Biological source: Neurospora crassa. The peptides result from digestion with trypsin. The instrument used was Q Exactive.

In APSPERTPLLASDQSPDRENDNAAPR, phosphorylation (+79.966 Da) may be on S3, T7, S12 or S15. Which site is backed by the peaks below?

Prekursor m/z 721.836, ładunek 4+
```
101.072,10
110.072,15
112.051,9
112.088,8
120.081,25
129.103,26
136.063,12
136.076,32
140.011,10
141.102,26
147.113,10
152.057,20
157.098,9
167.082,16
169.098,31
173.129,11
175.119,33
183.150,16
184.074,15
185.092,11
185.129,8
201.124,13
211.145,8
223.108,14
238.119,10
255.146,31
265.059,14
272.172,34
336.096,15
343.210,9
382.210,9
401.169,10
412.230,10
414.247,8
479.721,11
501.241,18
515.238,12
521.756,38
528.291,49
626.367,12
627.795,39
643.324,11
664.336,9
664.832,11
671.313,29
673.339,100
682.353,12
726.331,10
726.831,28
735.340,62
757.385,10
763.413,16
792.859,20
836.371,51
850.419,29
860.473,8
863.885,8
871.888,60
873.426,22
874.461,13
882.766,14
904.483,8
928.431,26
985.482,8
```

The peptide is APS(+79.97)PERTPLLASDQSPDRENDNAAPR; the site is S3. A modification at S3 accounts for b3 at 336.096 and y23+++ at 850.419, whereas one at T7 does not. The signal assigned to y15++ at 836.371, y23+++ at 850.419 and y16++ at 871.888 is compatible with S3 and not with S12. Placement on S3 fits y13++ at 735.340, y15++ at 836.371 and y16++ at 871.888; placement on S15 does not.

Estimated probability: 0.90
Other possibilities: APSPERT(+79.97)PLLASDQSPDRENDNAAPR, 0.10
Interpreted peaks (best match): y1 at 175.119; y2 at 272.172; y3 at 343.210; y4 at 414.247; y5 at 528.291; y6 at 643.324; y9++ at 521.756; y11++ at 627.795; y12++ at 671.313; y13++ at 735.340; y14++ at 792.859; y15++ at 836.371; y16++ at 871.888; y17++ at 928.431; y23+++ at 850.419; b2 at 169.098; b3 at 336.096; b9++ at 515.238; y2-NH3 at 255.146; y13-H2O++ at 726.331; y13-NH3++ at 726.831; b3-H3PO4 at 238.119; b7-H2O++ at 401.169; a2 at 141.102; internal SP-CO at 157.098; internal SP-H2O at 167.082; internal PL-CO at 183.150; internal SP at 185.092; internal LA at 185.129; internal PL at 211.145; internal PS(+79.97) at 265.059; immonium Q at 101.072; immonium R-NH3 at 112.088